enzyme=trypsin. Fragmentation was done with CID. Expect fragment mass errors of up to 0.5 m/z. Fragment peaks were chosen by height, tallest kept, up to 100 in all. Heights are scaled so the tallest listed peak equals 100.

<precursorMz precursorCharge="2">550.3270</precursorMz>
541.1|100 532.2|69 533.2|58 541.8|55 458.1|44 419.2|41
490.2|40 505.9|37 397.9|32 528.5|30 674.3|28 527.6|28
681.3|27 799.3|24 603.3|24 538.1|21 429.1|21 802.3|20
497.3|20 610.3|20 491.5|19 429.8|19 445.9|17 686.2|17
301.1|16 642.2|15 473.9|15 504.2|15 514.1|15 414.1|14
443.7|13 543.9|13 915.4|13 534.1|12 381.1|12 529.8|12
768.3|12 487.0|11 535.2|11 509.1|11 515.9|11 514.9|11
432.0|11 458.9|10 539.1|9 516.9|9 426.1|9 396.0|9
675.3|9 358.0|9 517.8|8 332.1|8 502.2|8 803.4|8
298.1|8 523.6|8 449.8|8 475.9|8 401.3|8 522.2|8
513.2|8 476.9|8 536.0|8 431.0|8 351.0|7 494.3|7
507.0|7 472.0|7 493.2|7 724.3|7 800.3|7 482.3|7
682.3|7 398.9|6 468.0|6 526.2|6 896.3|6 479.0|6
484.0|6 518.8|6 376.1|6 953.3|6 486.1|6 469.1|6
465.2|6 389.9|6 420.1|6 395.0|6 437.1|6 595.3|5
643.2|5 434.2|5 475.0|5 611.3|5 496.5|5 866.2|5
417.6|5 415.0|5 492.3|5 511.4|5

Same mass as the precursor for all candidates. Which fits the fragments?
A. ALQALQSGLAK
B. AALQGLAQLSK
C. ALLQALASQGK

It is C, ALLQALASQGK. Compare the matched b and y ions: 7 for A, 5 for B and 18 for C.

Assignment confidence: 99%
Assignments: 332.1 [y3], 419.2 [y4], 490.2 [y5], 603.3 [y6], 674.3 [y7], 802.3 [y8], 915.4 [y9], 458.1 [y9++], 298.1 [b3], 426.1 [b4], 497.3 [b5], 610.3 [b6], 681.3 [b7], 768.3 [b8], 541.1 [p-H2O++], 420.1 [y4 M+1], 611.3 [b6 M+1], 675.3 [y7 M+1], 682.3 [b7 M+1], 803.4 [y8 M+1]